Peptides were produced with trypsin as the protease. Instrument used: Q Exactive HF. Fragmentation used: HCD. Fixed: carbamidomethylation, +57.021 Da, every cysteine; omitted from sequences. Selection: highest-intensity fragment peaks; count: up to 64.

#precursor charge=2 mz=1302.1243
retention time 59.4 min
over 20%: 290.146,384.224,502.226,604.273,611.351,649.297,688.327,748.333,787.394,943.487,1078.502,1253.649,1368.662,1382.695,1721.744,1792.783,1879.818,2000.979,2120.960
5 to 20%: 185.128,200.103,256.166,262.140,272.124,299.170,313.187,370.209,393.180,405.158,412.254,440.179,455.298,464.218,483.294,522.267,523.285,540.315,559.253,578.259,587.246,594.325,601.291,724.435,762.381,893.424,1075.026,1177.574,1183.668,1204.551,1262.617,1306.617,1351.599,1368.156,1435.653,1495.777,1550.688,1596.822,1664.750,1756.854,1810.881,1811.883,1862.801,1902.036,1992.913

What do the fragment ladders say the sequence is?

With a charge of 2+, the precursor at m/z 1302.1243 amounts to 2602.234 Da as a neutral molecule.

y series read C-terminus first; origin at water plus a proton (19.018):
y2 262.140: +243.122 = a gap that may be D + K, or R + S (this step gives no order)
y3 393.180: +131.040 = M
y4 464.218: +71.038 = A
y5 578.259: +114.041 = N
y6 649.297: +71.038 = A
y7 762.381: +113.084 = L/I
y8 893.424: +131.043 = M
y10 1078.502: +185.078 = a gap that may be A + N, or G + Q (this step gives no order)
y11 1177.574: +99.072 = V
y12 1306.617: +129.043 = E
y13 1435.653: +129.036 = E
y14 1550.688: +115.035 = D
y16 1721.744: +171.056 = a gap that may be G + N (this step gives no order)
y17 1792.783: +71.039 = A
y18 1879.818: +87.035 = S
y19 1992.913: +113.095 = L/I
y 2120.960: +128.047 = a gap that may be Q, or A + G (this step gives no order)
Final y -> MH+: 482.28 = residues left unassigned

With a proton (1.007) as the starting point, the b ladder from the N-terminus reads:
b2 185.128: +184.121 = a gap that may be A + L/I (this step gives no order)
b3 256.166: +71.038 = A
b4 384.224: +128.058 = Q
b5 483.294: +99.070 = V
b6 540.315: +57.021 = G
b7 611.351: +71.036 = A
b8 724.435: +113.084 = L/I

These singly charged ions give only part of the sequence: <gap 184.121>AQVGALSA<gap 171.056>DEEV<gap 185.078>MLANAM<gap 243.122>. Mass does not tell L from I, so L stands for either.

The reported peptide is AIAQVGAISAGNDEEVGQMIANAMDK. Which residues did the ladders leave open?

184.121: AI, 184.121 by calculation
171.056: GN, 171.064 by calculation
185.078: GQ, 185.080 by calculation
243.122: DK, 243.122 by calculation
The peptide's calculated mass is 2602.237 Da.

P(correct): 99%
What each peak is: y18 at 1879.818 | y10 at 1078.502 | y6 at 649.297 | b7 at 611.351 | y16 at 1721.744 | y21 at 2120.960 | y17 at 1792.783 | b4 at 384.224 | b8 at 724.435 | y8 at 893.424 | y5 at 578.259 | y7 at 762.381 | b5 at 483.294 | b2 at 185.128 | y19 at 1992.913 | y11 at 1177.574 | internal-AQ at 200.103 | b6 at 540.315 | internal-IAQV at 412.254 | y14 at 1550.688 | y13 at 1435.653 | internal-IAQ at 313.187 | internal-AQV at 299.170 | y4 at 464.218 | y12 at 1306.617 | internal-IANA at 370.209 | b7-NH3 at 594.325 | y18-NH3 at 1862.801 | b6-NH3 at 523.285 | y3 at 393.180 | a5 at 455.298 | b3 at 256.166 | y2 at 262.140